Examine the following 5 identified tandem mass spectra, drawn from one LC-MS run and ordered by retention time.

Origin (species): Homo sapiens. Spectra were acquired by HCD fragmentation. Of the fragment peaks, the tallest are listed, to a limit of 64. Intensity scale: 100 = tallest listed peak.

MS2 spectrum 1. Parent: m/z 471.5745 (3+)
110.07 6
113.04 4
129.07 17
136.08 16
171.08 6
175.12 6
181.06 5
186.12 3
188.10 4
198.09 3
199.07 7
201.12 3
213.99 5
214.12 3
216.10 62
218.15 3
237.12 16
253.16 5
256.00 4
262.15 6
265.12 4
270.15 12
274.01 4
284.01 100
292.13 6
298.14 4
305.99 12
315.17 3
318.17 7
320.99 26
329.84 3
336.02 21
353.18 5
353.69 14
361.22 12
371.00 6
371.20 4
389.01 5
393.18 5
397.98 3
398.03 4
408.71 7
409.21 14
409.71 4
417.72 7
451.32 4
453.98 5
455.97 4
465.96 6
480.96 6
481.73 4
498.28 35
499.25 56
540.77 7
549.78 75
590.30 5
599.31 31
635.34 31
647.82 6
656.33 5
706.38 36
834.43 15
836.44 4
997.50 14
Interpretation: TNVTYQAHHVSR
Match probability: 99%
Ion assignments: 175.12 = y1+ | 262.15 = y2+ | 361.22 = y3+ | 498.28 = y4+ | 635.34 = y5+ | 318.17 = y5++ | 706.38 = y6+ | 353.69 = y6++ | 834.43 = y7+ | 417.72 = y7++ | 997.50 = y8+ | 499.25 = y8++ | 549.78 = y9++ | 599.31 = y10++ | 656.33 = y11++ | 216.10 = b2+ | 315.17 = b3+ | 408.71 = y7-H2O++ | 409.21 = y7-NH3++ | 540.77 = y9-H2O++ | 590.30 = y10-H2O++ | 647.82 = y11-NH3++ | 198.09 = b2-H2O+ | 199.07 = b2-NH3+ | 298.14 = b3-NH3+ | 188.10 = a2+ | 186.12 = int(NV-CO) | 201.12 = int(VT) | 214.12 = int(NV) | 237.12 = int(TY-CO) | 265.12 = int(TY) | 292.13 = int(YQ) | 393.18 = int(TYQ) | 110.07 = imm H | 136.08 = imm Y

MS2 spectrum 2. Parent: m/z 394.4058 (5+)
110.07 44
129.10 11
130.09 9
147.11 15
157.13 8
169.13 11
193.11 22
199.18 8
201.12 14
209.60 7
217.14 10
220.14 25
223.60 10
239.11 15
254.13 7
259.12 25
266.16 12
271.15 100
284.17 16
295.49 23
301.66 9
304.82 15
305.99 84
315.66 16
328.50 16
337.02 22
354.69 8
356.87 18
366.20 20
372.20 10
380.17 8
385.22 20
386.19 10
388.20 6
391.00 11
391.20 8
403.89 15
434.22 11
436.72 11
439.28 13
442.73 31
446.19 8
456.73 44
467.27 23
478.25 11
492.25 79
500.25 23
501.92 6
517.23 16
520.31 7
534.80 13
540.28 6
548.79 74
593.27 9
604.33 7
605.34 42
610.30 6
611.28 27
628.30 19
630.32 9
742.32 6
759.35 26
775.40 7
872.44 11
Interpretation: RNPVHNGHALLMQDTHK
Match probability: 99%
Ion assignments: 147.11 = y1+ | 284.17 = y2+ | 385.22 = y3+ | 193.11 = y3++ | 500.25 = y4+ | 628.30 = y5+ | 759.35 = y6+ | 380.17 = y6++ | 872.44 = y7+ | 436.72 = y7++ | 271.15 = b2+ | 467.27 = b4+ | 604.33 = b5+ | 775.40 = b7+ | 388.20 = b7++ | 456.73 = b8++ | 304.82 = b8+++ | 492.25 = b9++ | 328.50 = b9+++ | 548.79 = b10++ | 366.20 = b10+++ | 605.34 = b11++ | 403.89 = b11+++ | 129.10 = y1-H2O+ | 130.09 = y1-NH3+ | 266.16 = y2-H2O+ | 610.30 = y5-H2O+ | 611.28 = y5-NH3+ | 742.32 = y6-NH3+ | 254.13 = b2-NH3+ | 540.28 = b10-NH3++ | 439.28 = a4+ | 391.00 = prec-NH3^5 | 239.11 = int(TH) | 446.19 = int(HNGH) | 110.07 = imm H | 391.20 = prec-NH3^5 isotope

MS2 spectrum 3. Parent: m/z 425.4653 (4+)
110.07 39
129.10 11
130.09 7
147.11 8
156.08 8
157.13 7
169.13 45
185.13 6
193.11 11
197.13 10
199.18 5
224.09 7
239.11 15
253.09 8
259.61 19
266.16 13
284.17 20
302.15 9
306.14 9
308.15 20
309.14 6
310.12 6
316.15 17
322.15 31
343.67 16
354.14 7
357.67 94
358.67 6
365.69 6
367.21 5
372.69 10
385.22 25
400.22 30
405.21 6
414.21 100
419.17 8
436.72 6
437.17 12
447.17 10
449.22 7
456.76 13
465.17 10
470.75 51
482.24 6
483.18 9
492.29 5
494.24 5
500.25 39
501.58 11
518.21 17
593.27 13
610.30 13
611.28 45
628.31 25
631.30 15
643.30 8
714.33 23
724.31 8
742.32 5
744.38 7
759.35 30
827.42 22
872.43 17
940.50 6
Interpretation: PVHN[Deamidated]GHALLMQDTHK
Match probability: 99%
Ion assignments: 147.11 = y1+ | 284.17 = y2+ | 385.22 = y3+ | 193.11 = y3++ | 500.25 = y4+ | 628.31 = y5+ | 759.35 = y6+ | 872.43 = y7+ | 436.72 = y7++ | 501.58 = y13+++ | 197.13 = b2+ | 449.22 = b4+ | 643.30 = b6+ | 322.15 = b6++ | 714.33 = b7+ | 357.67 = b7++ | 827.42 = b8+ | 414.21 = b8++ | 940.50 = b9+ | 470.75 = b9++ | 129.10 = y1-H2O+ | 130.09 = y1-NH3+ | 266.16 = y2-H2O+ | 367.21 = y3-H2O+ | 482.24 = y4-H2O+ | 610.30 = y5-H2O+ | 611.28 = y5-NH3+ | 306.14 = y5-NH3++ | 742.32 = y6-NH3+ | 405.21 = b8-H2O++ | 169.13 = a2+ | 157.13 = int(AL-CO) | 185.13 = int(AL) | 239.11 = int(TH) | 253.09 = int(HN[Deamidated]) | 310.12 = int(HN[Deamidated]G) | 354.14 = int(DTH) | 447.17 = int(HN[Deamidated]GH) | 110.07 = imm H

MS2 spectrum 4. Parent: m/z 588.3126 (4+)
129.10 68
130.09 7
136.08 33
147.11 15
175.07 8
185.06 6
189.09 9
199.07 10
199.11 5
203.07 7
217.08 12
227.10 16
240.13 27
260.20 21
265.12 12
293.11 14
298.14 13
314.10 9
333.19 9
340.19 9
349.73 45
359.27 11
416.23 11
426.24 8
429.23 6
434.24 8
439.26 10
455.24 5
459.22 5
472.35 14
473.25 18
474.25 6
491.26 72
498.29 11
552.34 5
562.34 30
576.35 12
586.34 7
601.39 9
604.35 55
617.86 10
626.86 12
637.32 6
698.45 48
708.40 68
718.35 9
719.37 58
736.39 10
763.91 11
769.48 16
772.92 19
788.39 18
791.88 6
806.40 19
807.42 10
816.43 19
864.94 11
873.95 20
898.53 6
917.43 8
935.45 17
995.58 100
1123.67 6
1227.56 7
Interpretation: KGFTGIDSEYEKPEAPELVLK
Match probability: 99%
Ion assignments: 147.11 = y1+ | 260.20 = y2+ | 359.27 = y3+ | 472.35 = y4+ | 601.39 = y5+ | 698.45 = y6+ | 349.73 = y6++ | 769.48 = y7+ | 898.53 = y8+ | 995.58 = y9+ | 498.29 = y9++ | 1123.67 = y10+ | 562.34 = y10++ | 626.86 = y11++ | 708.40 = y12++ | 772.92 = y13++ | 816.43 = y14++ | 873.95 = y15++ | 333.19 = b3+ | 434.24 = b4+ | 491.26 = b5+ | 604.35 = b6+ | 719.37 = b7+ | 806.40 = b8+ | 935.45 = b9+ | 1227.56 = b11+ | 129.10 = y1-H2O+ | 130.09 = y1-NH3+ | 617.86 = y11-H2O++ | 763.91 = y13-H2O++ | 864.94 = y15-H2O++ | 416.23 = b4-H2O+ | 473.25 = b5-H2O+ | 586.34 = b6-H2O+ | 788.39 = b8-H2O+ | 917.43 = b9-H2O+ | 459.22 = b9-H2O++ | 718.35 = b13-NH3++ | 576.35 = a6+ | 175.07 = int(DS-CO) | 185.06 = int(DS-H2O) | 189.09 = int(SE-CO) | 199.07 = int(SE-H2O) | 199.11 = int(PE-CO) | 203.07 = int(DS) | 217.08 = int(SE) | 227.10 = int(PE) | 265.12 = int(EY-CO) | 293.11 = int(EY) | 298.14 = int(PEA) | 340.19 = int(PEL) | 426.24 = int(KPEA) | 439.26 = int(PELV) | 552.34 = int(PELVL) | 637.32 = int(PEAPEL) | 136.08 = imm Y

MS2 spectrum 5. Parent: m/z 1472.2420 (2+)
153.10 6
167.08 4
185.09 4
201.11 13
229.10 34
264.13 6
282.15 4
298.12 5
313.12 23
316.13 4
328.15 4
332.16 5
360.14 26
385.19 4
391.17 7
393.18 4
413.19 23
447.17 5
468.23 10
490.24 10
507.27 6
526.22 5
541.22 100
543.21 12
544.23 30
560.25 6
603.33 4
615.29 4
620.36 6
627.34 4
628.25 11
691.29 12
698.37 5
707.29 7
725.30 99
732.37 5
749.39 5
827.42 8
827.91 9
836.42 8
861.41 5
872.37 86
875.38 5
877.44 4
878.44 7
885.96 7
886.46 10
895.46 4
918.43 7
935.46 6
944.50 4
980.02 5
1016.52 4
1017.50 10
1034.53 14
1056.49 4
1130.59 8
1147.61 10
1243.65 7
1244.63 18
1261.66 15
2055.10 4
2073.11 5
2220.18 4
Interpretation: QHAAVLEEGVLNPETTVVAIFPSPMMY
Match probability: 99%
Ion assignments: 313.12 = y2+ | 541.22 = y4+ | 628.25 = y5+ | 725.30 = y6+ | 872.37 = y7+ | 1056.49 = y9+ | 507.27 = b5+ | 620.36 = b6+ | 749.39 = b7+ | 878.44 = b8+ | 935.46 = b9+ | 1034.53 = b10+ | 1147.61 = b11+ | 1261.66 = b12+ | 944.50 = b18++ | 980.02 = b19++ | 707.29 = y6-H2O+ | 391.17 = b4-NH3+ | 490.24 = b5-NH3+ | 603.33 = b6-NH3+ | 732.37 = b7-NH3+ | 861.41 = b8-NH3+ | 918.43 = b9-NH3+ | 1016.52 = b10-H2O+ | 1017.50 = b10-NH3+ | 1130.59 = b11-NH3+ | 1243.65 = b12-H2O+ | 1244.63 = b12-NH3+ | 836.42 = b16-H2O++ | 885.96 = b17-H2O++ | 886.46 = b17-NH3++ | 167.08 = int(PS-H2O) | 185.09 = int(PS) | 201.11 = int(PM-CO) | 229.10 = int(PM) | 264.13 = int(PSP-H2O) | 282.15 = int(PSP) | 298.12 = int(SPM-H2O) | 316.13 = int(SPM) | 328.15 = int(PET) | 332.16 = int(FPS) | 360.14 = int(PMM) | 413.19 = int(PSPM) | 447.17 = int(SPMM) | 544.23 = int(PSPMM) | 627.34 = int(PETTVV)